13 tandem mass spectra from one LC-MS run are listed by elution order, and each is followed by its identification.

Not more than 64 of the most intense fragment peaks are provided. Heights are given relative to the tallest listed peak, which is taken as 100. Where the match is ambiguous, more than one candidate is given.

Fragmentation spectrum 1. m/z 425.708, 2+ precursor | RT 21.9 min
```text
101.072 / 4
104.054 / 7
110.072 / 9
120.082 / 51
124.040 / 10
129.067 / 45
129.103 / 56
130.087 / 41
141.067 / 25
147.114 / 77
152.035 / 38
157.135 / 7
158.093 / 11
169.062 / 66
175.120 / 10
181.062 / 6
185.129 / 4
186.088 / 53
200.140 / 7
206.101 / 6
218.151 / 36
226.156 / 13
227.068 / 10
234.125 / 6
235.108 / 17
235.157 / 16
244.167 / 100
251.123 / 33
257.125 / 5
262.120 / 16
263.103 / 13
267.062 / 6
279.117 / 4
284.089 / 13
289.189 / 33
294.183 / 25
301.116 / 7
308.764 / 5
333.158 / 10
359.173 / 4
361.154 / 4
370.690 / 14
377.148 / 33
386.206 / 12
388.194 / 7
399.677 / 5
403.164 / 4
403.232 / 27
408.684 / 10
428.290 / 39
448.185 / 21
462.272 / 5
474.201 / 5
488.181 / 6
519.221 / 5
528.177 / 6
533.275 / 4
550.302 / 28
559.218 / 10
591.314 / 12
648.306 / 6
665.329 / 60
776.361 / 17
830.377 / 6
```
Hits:
  GQDFNAAK (prob. 99%)
Monoisotopic mass: 849.3981 Da | Taxon: Candida albicans
Fragment ions: 147.114 y1, 169.062 b2-NH3, 665.329 y6, 129.103 y1-H2O, 186.088 b2, 120.082 immonium F, 130.087 y1-NH3, 218.151 y2, 289.189 y3, 377.148 internal DFN, 550.302 y5, 403.232 y4, 448.185 b4, 235.108 internal DF-CO, 776.361 y7-NH3, 262.120 internal FN, 284.089 b3-NH3, 263.103 internal DF, 386.206 y4-NH3, 158.093 a2, 333.158 internal FNA, 301.116 b3, 388.194 y7-H2O^2+, 200.140 y2-H2O, 648.306 y6-NH3, 234.125 internal FN-CO, 257.125 internal NAA, 533.275 y5-NH3, 101.072 immonium Q

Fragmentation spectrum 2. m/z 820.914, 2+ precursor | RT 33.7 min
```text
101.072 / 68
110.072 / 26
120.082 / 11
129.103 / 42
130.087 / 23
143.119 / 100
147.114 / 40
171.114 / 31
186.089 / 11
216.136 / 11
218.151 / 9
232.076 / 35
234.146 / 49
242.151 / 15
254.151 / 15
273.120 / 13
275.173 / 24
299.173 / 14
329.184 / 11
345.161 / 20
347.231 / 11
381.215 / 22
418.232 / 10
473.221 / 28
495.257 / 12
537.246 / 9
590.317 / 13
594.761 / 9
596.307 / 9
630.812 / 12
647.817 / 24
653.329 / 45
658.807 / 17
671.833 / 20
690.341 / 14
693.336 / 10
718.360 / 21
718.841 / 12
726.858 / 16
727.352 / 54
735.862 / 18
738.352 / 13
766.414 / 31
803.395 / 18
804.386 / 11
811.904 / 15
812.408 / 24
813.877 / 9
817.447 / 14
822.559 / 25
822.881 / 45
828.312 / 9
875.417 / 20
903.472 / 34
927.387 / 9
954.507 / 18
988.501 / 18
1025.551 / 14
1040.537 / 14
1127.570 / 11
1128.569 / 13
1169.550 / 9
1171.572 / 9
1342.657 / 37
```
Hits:
  GIQGGTSHHLGTNFSK (prob. 99%)
Monoisotopic mass: 1639.8067 Da | Taxon: Candida albicans
Fragment ions: 143.119 a2, 101.072 immonium Q, 727.352 y14-NH3^2+, 234.146 y2, 653.329 y6, 129.103 y1-H2O, 147.114 y1, 1342.657 y13, 903.472 y8, 171.114 b2, 766.414 y7, 110.072 immonium H, 812.408 prec-NH3^2+, 130.087 y1-NH3, 381.215 y3, 671.833 y13^2+, 875.417 b9, 735.862 y14^2+, 988.501 b10, 726.858 y14-H2O^2+, 242.151 internal IQ, 811.904 prec-H2O^2+, 299.173 b3, 1040.537 y9, 738.352 b8, 1128.569 b12-H2O, 273.120 internal GTN, 630.812 b13^2+, 495.257 y4, 1127.570 y10, 216.136 y2-H2O, 120.082 immonium F, 186.089 internal QG, 596.307 y5

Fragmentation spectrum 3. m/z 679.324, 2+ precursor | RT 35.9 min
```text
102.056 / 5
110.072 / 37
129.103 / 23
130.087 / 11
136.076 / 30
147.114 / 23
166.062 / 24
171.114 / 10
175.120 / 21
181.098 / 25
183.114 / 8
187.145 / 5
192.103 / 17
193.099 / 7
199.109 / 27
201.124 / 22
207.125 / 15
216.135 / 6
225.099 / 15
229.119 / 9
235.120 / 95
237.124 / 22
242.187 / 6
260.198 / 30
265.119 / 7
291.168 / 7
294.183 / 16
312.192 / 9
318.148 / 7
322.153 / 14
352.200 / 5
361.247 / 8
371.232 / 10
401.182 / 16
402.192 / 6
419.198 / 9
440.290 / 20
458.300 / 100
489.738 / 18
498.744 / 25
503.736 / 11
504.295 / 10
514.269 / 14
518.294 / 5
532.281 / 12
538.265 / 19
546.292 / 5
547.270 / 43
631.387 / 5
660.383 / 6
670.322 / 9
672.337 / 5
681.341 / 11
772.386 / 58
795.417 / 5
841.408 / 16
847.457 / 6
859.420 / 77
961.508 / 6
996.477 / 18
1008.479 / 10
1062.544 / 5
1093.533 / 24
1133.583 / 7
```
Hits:
  YTPHSPEEIER (prob. 99%)
Monoisotopic mass: 1356.6310 Da | Taxon: Candida albicans
Fragment ions: 859.420 y7, 772.386 y6, 547.270 y9^2+, 110.072 immonium H, 136.076 immonium Y, 498.744 y8^2+, 1093.533 y9, 237.124 a2, 175.120 y1, 538.265 y9-H2O^2+, 996.477 y8, 489.738 y8-H2O^2+, 841.408 y7-H2O, 322.153 internal PHS, 670.322 prec-H2O^2+, 265.119 b2, 102.056 immonium E, 546.292 y4

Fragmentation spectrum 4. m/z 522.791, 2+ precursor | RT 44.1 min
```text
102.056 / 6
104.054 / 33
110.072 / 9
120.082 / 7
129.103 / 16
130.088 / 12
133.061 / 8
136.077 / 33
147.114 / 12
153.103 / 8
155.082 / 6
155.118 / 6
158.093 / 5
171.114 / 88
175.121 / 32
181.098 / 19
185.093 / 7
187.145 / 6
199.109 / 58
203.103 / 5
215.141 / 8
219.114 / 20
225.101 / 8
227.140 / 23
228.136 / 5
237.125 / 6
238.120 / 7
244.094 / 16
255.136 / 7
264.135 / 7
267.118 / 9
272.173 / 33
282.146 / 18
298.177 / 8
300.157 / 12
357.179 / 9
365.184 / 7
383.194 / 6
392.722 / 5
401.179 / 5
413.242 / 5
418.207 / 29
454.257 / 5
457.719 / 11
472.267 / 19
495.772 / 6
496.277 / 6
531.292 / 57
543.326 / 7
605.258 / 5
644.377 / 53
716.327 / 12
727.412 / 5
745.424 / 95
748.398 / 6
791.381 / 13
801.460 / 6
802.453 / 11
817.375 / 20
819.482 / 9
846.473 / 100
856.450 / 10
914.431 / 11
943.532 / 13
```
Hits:
  TPTTLINER (prob. 99%)
Monoisotopic mass: 1043.5611 Da | Taxon: Candida albicans
Fragment ions: 846.473 y7, 745.424 y6, 171.114 a2, 199.109 b2, 531.292 y4, 644.377 y5, 175.121 y1, 418.207 y3, 472.267 y8^2+, 181.098 b2-H2O, 282.146 b3-H2O, 244.094 internal NE, 943.532 y8, 300.157 b3, 357.179 internal INE, 215.141 internal TL, 185.093 internal TT-H2O, 496.277 b5-H2O, 187.145 internal TL-CO, 102.056 immonium E, 383.194 b4-H2O, 401.179 y3-NH3, 228.136 internal IN, 727.412 y6-H2O, 413.242 internal PTTL, 158.093 y1-NH3, 203.103 internal TT

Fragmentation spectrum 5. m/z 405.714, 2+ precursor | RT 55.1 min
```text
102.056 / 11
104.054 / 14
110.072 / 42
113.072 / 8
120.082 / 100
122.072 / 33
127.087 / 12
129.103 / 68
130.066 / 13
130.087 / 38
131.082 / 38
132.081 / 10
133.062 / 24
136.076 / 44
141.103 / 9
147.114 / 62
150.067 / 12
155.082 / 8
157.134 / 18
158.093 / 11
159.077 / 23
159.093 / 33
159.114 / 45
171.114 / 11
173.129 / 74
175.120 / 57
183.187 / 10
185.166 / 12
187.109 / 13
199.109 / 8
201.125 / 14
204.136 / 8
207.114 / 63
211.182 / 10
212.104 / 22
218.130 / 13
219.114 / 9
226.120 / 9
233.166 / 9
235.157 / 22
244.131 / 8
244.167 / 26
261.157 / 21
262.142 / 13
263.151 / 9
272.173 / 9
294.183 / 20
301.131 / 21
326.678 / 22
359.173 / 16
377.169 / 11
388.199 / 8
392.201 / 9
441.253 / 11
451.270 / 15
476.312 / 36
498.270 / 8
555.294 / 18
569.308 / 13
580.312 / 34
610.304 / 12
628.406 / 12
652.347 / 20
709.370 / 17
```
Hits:
  TGPNFFK (prob. 99%)
Monoisotopic mass: 809.4072 Da | Taxon: Candida albicans
Fragment ions: 120.082 immonium F, 129.103 y1-H2O, 147.114 y1, 130.087 y1-NH3, 131.082 a2, 159.077 b2, 326.678 y5^2+, 652.347 y5, 294.183 y2, 555.294 y4, 709.370 y6, 359.173 internal PNF, 441.253 y3

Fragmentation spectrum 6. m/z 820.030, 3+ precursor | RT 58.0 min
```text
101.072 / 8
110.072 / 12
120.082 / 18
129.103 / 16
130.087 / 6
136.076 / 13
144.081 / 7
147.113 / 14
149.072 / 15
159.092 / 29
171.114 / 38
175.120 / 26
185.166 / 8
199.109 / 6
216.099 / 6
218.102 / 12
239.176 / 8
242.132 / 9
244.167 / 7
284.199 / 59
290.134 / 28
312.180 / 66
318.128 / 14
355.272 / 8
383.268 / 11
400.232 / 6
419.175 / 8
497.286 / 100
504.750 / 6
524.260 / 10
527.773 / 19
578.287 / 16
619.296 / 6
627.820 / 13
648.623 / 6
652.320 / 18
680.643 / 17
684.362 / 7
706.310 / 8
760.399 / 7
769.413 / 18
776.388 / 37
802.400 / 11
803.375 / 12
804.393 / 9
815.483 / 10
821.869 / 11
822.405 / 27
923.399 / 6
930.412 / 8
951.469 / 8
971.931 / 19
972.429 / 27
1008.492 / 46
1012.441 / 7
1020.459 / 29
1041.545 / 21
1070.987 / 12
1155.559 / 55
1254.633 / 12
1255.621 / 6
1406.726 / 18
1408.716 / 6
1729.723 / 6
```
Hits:
  WMTPPSYGQSQHQYDQPDHR (prob. 90%)
Monoisotopic mass: 2457.0556 Da | Taxon: Candida albicans
Fragment ions: 312.180 y2, 159.092 immonium W, 1020.459 y17^2+, 290.134 a2, 972.429 y16^2+ isotope, 175.120 y1, 971.931 y16^2+, 652.320 y5, 680.643 y17^3+, 318.128 b2, 136.076 immonium Y, 1070.987 y18^2+, 110.072 immonium H, 524.260 y4, 101.072 immonium Q, 930.412 y7, 419.175 b3, 923.399 y15^2+

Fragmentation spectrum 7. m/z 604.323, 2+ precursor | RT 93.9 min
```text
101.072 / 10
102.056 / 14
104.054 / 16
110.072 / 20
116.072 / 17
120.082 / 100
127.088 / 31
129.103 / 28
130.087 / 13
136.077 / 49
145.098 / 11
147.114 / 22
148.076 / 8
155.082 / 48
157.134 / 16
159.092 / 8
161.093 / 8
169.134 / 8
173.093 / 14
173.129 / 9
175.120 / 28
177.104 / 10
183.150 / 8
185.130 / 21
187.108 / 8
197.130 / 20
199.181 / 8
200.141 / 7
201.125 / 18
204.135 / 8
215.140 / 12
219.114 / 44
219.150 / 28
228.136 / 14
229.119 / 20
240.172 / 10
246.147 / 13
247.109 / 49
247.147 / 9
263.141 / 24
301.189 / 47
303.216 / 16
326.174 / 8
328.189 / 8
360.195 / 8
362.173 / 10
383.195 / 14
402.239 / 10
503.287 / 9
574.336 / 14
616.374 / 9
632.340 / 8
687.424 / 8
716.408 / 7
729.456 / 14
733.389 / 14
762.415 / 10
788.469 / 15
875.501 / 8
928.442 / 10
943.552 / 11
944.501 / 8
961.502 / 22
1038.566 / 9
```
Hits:
  FVDLTVEAGTR (prob. 99%)
Monoisotopic mass: 1206.6245 Da | Taxon: Candida albicans
Fragment ions: 120.082 immonium F, 219.150 a2, 175.120 y1, 961.502 y9, 733.389 y7, 102.056 immonium E, 362.173 b3, 247.147 b2, 632.340 y6

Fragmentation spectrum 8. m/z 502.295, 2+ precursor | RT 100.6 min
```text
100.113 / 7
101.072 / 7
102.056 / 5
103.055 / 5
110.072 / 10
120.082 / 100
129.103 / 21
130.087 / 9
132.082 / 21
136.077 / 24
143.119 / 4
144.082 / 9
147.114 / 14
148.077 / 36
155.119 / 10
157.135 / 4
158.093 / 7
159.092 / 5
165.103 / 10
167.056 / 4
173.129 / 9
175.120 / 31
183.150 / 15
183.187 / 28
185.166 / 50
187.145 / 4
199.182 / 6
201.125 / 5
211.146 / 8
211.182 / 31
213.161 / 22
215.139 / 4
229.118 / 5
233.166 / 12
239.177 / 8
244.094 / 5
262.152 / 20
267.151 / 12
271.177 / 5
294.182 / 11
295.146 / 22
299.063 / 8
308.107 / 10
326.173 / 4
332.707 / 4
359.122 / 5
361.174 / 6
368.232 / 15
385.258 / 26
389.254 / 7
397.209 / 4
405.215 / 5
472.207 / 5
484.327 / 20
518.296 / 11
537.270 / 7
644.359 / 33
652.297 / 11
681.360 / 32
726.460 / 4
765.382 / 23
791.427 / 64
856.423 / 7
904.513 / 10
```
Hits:
  VLFC[Carbamidomethyl]VPLR (prob. 99%)
Monoisotopic mass: 1002.5685 Da | Taxon: Candida albicans
Fragment ions: 120.082 immonium F, 791.427 y6, 185.166 a2, 644.359 y5, 175.120 y1, 385.258 y3, 213.161 b2, 484.327 y4, 368.232 y3-NH3, 183.150 internal PL-CO, 904.513 y7, 308.107 internal FC[Carbamidomethyl], 211.146 internal PL, 158.093 y1-NH3, 271.177 y2-NH3

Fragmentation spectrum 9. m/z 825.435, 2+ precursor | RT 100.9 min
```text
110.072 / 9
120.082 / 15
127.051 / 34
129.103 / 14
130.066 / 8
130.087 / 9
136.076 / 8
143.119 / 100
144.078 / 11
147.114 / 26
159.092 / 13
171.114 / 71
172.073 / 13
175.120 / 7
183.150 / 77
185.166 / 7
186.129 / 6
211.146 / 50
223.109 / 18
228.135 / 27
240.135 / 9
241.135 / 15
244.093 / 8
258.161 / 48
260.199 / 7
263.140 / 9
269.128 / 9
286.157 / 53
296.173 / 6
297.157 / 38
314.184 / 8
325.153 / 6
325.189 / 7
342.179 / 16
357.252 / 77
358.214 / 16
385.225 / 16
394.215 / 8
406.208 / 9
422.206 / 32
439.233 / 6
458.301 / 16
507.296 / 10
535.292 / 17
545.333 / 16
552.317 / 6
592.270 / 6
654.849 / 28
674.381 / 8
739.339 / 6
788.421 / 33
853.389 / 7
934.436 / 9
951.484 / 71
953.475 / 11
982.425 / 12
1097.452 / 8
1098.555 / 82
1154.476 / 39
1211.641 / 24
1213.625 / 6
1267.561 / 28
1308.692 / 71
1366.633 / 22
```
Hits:
  GLGNPLFYNESTPIK (prob. 99%)
Monoisotopic mass: 1648.8461 Da | Taxon: Candida albicans
Fragment ions: 143.119 a2, 1098.555 y9, 183.150 internal PL-CO, 357.252 y3, 171.114 b2, 951.484 y8, 1308.692 y11, 211.146 internal PL, 788.421 y7, 422.206 b5-NH3, 654.849 y11^2+, 228.135 b3, 147.114 y1, 1211.641 y10, 535.292 b6-NH3, 342.179 b4, 358.214 internal PLF, 545.333 y5, 458.301 y4, 120.082 immonium F, 129.103 y1-H2O, 172.073 internal GN, 144.078 internal GN-CO, 269.128 internal GNP, 130.087 y1-NH3, 314.184 a4, 244.093 internal NE, 674.381 y6, 136.076 immonium Y, 325.189 internal NPL, 260.199 y2, 439.233 b5, 325.153 b4-NH3, 552.317 b6

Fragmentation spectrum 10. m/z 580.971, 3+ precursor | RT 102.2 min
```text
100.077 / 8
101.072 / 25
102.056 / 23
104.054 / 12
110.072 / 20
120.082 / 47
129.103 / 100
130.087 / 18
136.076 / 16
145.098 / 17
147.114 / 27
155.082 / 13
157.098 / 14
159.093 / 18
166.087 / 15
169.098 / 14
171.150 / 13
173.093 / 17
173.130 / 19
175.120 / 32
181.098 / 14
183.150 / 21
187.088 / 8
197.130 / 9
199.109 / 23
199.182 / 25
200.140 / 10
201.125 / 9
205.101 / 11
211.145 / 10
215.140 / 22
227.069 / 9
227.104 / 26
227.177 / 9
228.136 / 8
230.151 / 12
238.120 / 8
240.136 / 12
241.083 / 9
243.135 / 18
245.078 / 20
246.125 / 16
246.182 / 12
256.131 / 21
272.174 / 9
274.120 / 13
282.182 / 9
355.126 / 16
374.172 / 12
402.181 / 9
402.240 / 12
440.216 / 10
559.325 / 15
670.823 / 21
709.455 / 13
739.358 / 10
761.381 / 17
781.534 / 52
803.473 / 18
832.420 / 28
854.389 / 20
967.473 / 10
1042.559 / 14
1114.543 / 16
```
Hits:
  SWQPTVPIASDAELAR (prob. 90%)
Monoisotopic mass: 1739.8842 Da | Taxon: Candida albicans
Fragment ions: 175.120 y1, 832.420 y8, 101.072 immonium Q, 102.056 immonium E, 159.093 immonium W, 761.381 y7, 246.125 a2, 559.325 y5, 1042.559 y10, 274.120 b2, 402.181 b3

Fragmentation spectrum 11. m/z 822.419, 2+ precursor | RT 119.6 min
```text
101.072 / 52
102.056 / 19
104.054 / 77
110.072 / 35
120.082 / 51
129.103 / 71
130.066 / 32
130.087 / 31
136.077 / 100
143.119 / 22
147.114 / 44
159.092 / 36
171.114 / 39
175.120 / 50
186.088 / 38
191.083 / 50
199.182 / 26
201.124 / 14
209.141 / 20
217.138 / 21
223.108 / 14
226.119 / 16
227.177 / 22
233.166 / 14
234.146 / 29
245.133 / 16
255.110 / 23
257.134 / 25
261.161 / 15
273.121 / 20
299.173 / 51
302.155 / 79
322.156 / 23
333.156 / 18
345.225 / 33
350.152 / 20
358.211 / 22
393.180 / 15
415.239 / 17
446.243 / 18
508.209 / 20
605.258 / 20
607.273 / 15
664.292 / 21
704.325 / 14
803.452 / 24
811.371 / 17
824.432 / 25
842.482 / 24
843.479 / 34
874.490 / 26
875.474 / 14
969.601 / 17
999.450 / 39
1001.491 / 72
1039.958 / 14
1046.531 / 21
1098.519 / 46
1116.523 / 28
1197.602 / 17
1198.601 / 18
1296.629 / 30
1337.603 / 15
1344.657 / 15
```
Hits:
  GLMLIDPSLVDDNNK (prob. 90%)
Monoisotopic mass: 1642.8236 Da | Taxon: Candida albicans
Fragment ions: 302.155 b3, 104.054 immonium M, 1001.491 y9, 129.103 y1-H2O, 1098.519 y10-H2O, 147.114 y1, 171.114 b2, 130.087 y1-NH3, 1116.523 y10, 143.119 a2, 605.258 y5, 415.239 b4, 704.325 y6
Probably mixed in: IGQFVVSTFGVDMDK, 2+, precursor 821.91. Ions: 299.173 b3, 393.180 y3, 446.243 b4, 508.209 y4, 811.371 y7, 999.450 y9, 1344.657 y12

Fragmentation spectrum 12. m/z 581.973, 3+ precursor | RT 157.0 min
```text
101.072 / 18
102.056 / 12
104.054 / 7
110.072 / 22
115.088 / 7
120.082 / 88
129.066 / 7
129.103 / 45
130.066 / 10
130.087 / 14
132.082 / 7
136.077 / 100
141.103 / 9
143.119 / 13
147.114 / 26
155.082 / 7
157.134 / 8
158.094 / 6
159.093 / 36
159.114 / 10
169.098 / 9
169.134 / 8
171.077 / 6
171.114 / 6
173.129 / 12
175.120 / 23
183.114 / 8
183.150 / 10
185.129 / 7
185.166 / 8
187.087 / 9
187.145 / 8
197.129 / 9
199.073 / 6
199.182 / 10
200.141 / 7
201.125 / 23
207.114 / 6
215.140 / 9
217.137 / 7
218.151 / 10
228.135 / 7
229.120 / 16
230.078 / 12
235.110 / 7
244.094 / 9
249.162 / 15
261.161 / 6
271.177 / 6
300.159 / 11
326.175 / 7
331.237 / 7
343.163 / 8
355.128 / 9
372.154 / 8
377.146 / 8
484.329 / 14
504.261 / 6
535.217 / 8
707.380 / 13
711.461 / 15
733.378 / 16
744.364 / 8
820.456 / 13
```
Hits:
  QDQYLYLLDNFIAK (prob. 99%)
Monoisotopic mass: 1742.8879 Da | Taxon: Candida albicans
Fragment ions: 136.077 immonium Y, 120.082 immonium F, 129.103 y1-H2O, 147.114 y1, 201.125 y2-NH3, 101.072 a1, 130.087 y1-NH3, 707.380 y6, 820.456 y7, 218.151 y2, 244.094 b2, 355.128 b3-NH3, 372.154 b3, 343.163 internal LDN, 377.146 internal DNF, 535.217 b4, 200.141 y2-H2O, 331.237 y3

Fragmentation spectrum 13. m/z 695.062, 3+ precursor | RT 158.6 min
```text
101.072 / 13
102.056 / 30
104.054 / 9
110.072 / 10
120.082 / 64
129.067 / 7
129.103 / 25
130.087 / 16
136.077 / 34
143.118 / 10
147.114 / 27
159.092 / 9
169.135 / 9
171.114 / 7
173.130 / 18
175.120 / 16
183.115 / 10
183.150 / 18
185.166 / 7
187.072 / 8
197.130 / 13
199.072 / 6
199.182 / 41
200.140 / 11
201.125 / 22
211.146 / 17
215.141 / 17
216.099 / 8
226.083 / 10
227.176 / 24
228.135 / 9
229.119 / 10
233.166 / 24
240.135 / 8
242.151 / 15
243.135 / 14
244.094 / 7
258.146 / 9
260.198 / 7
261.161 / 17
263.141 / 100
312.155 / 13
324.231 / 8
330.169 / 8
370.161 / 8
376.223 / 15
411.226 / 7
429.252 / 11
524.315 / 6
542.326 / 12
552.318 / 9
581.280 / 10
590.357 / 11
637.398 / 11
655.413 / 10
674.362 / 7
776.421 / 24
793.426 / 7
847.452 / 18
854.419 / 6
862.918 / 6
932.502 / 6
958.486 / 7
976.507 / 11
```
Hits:
  IILDTVPILEEAGETLTQK (prob. 90%)
Monoisotopic mass: 2082.1460 Da | Taxon: Candida albicans
Fragment ions: 199.182 a2, 102.056 immonium E, 147.114 y1, 129.103 y1-H2O, 227.176 b2, 776.421 y7, 847.452 y8, 130.087 y1-NH3, 376.223 y3, 101.072 immonium Q, 637.398 b6-H2O, 976.507 y9, 590.357 y5, 655.413 b6, 258.146 y2-NH3, 324.231 internal PIL, 330.169 internal LDT, 958.486 y9-H2O

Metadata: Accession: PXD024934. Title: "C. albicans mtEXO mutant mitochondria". Sample origin: Candida albicans. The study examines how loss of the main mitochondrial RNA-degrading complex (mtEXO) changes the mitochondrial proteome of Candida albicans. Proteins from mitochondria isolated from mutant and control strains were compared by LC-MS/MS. Sample details: material: isolated mitochondria; extract: FASP trypsin digest. The digesting enzyme was trypsin. Instrument: LTQ Orbitrap Elite, HCD.